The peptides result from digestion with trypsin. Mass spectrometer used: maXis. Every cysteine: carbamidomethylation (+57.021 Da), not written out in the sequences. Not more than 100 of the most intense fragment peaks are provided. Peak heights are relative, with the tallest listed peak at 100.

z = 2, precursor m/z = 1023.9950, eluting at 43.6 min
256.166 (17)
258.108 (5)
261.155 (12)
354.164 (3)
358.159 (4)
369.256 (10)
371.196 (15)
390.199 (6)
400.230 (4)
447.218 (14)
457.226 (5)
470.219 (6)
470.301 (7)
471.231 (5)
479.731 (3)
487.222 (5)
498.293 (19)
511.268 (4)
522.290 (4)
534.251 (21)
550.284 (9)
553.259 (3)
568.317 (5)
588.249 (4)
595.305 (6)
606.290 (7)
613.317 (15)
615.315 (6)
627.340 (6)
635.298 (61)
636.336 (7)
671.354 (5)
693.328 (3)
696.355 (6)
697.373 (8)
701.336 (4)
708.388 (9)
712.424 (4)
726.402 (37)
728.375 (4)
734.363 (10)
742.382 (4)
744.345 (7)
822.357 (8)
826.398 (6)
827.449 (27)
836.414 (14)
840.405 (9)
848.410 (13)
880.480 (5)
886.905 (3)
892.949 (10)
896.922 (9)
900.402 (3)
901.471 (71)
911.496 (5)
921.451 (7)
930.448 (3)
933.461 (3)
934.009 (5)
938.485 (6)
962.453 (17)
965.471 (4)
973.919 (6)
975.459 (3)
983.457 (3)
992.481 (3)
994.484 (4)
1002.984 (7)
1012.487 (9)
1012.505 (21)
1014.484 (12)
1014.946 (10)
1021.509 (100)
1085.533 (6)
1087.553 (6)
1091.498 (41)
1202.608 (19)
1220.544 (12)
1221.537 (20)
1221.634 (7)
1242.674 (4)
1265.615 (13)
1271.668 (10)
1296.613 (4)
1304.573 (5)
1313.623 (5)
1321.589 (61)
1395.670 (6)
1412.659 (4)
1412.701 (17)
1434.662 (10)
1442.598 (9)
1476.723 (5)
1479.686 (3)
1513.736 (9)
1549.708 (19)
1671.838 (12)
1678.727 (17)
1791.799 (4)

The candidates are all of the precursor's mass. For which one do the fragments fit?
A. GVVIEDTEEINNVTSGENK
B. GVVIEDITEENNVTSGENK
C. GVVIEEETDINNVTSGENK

Chosen: B (GVVIEDITEENNVTSGENK). Counting the matched b and y ions gives 20 for A, 25 for B and 19 for C.

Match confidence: 0.99
Fragment matches: b3 at 256.17, y2 at 261.16, int(IED) at 358.16, b4 at 369.26, y3 at 390.20, y4 at 447.22, int(VIED) at 457.23, b5 at 498.29, y5 at 534.25, b6-H2O at 595.31, b6 at 613.32, y6 at 635.30, b7-H2O at 708.39, b7 at 726.40, y7 at 734.36, b8 at 827.45, y8 at 848.41, b9-H2O at 938.49, y9 at 962.45, b10 at 1085.53, y10 at 1091.50, y11 at 1220.54, b12-NH3 at 1296.61, y12-NH3 at 1304.57, b12 at 1313.62, y12 at 1321.59, b13-NH3 at 1395.67, b13 at 1412.70, y13 at 1434.66, b14 at 1513.74, y14 at 1549.71, y15 at 1678.73, y16 at 1791.80